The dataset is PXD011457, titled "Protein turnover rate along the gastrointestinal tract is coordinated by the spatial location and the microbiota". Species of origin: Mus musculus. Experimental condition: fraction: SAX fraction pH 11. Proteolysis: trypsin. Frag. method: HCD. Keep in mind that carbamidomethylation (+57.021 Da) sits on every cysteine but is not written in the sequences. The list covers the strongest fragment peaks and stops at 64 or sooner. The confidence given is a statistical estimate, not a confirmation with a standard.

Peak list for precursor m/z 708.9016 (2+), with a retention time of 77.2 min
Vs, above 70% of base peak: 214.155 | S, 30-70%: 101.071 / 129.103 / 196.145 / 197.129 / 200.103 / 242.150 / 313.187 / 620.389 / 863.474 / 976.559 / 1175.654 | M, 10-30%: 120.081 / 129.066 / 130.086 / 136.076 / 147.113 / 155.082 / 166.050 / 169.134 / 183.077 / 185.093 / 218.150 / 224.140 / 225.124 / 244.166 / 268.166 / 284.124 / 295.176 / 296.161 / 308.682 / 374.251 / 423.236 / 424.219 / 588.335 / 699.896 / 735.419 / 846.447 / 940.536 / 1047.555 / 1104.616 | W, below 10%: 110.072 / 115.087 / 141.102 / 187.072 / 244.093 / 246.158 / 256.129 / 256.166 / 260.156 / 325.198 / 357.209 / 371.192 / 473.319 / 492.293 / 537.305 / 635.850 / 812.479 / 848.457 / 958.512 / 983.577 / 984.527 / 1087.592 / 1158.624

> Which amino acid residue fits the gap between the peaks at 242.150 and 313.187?
The peaks are 71.037 apart, matching alanine (A) with residue mass 71.037.

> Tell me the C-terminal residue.
Lysine, symbol K.

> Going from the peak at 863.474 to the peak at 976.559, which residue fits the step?
Gap of 113.085 observed, consistent with residue mass 113.084 for leucine or isoleucine (L/I).

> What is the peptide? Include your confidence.
QIAQLQDFVRAK (confident, 99%)

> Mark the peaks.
{"a1": 101.071, "immonium F": 120.081, "y1-18": 129.103, "y1-17": 130.086, "y1": 147.113, "int. AQ": 200.103, "a2": 214.155, "y2": 218.150, "b2-18": 224.140, "b2-17": 225.124, "b2": 242.150, "int. QD": 244.093, "b3-18": 295.176, "b3-17": 296.161, "b3": 313.187, "y3": 374.251, "b4-18": 423.236, "b4-17": 424.219, "y4": 473.319, "b5-17": 537.305, "y10(2+)": 588.335, "y5": 620.389, "b11(2+)": 635.850, "parent-18(2+)": 699.896, "y6": 735.419, "y7-17": 846.447, "y7": 863.474, "y8": 976.559, "y9-17": 1087.592, "y9": 1104.616, "y10-17": 1158.624, "y10": 1175.654}

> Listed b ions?
b2, b3 and b11.

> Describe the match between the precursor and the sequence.
Compared with the calculated m/z (708.9015), the error amounts to +0.1 ppm.

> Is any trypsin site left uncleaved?
Yes, 1; the enzyme did not cut after R10.